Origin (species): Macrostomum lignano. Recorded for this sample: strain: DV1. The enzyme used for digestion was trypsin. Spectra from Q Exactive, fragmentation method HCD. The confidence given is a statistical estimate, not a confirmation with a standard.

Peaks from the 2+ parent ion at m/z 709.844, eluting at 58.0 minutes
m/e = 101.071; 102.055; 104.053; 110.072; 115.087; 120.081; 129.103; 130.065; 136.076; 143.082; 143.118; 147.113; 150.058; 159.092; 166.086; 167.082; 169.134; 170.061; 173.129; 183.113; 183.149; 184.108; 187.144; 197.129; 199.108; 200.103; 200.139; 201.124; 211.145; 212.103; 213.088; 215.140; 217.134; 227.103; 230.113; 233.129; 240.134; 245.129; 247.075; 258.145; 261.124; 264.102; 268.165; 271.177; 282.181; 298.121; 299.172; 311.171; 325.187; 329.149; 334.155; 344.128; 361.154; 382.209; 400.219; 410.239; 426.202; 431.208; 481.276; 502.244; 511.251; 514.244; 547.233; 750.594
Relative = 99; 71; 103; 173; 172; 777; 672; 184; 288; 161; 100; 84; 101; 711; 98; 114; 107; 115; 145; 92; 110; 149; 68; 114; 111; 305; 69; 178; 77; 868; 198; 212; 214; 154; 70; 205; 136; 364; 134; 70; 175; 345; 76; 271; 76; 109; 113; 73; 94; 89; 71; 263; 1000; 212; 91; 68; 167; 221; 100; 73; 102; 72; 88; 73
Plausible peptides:
1) AAGVTVEPFWPNM, 0.99
Molecular formula: C66H95N15O18S
Monoisotopic mass: 1417.6700 Da
Explained intensity: 45%
Bonds covered: 8 of 12
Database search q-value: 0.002
Neutral mass: 1417.673 Da
Order not fixed by the main ion series: V6-F9
Explained peaks: y1 150.058; y2 264.102; y3 361.154; y4 547.233; b2 143.082; b3 200.103; b4 299.172; b5 400.219; y2-NH3 247.075; y3-NH3 344.128; b5-H2O 382.209; b6-H2O 481.276; a2 115.087; a4 271.177; int GVT-H2O 240.134; int GVT 258.145; int PFW 431.208; immonium E 102.055; immonium M 104.053; immonium F 120.081; immonium W 159.092